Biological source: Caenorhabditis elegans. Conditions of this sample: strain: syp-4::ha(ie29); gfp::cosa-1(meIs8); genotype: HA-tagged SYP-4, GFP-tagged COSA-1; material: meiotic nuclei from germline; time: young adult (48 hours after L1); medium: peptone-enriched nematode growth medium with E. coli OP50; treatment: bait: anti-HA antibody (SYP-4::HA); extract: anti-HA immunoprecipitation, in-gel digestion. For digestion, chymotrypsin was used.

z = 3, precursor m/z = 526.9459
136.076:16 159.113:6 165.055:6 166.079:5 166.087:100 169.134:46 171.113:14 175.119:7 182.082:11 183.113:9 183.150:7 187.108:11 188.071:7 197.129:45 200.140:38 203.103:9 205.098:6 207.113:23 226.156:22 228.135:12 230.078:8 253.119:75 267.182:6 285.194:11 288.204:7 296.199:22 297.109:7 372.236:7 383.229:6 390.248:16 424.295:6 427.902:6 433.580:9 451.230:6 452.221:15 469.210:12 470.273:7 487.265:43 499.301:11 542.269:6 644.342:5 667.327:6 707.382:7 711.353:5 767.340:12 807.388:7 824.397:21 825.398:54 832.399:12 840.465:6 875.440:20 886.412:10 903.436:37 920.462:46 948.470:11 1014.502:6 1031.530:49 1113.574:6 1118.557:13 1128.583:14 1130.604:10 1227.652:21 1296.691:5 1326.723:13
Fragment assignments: 166.087: y1, 253.119: y2, 372.236: b3, 487.265: b4, 832.399: b8, 903.436: b9, 452.221: b9(2+), 1031.530: b10, 1128.583: b11, 1227.652: b12, 1326.723: b13, 707.382: b14(2+), 886.412: b9-NH3, 1014.502: b10-NH3, 875.440: a9, 296.199: internal-PVV, 383.229: internal-PVVS, 424.295: internal-KPVV
ID: KSRN(+0.98)SGSNAKPVVSF [0.65]; else KSRNSGSN(+0.98)AKPVVSF [0.30]
The doubt is over which residue is modified.
Species: Caenorhabditis elegans; Observed mass: 1577.816 Da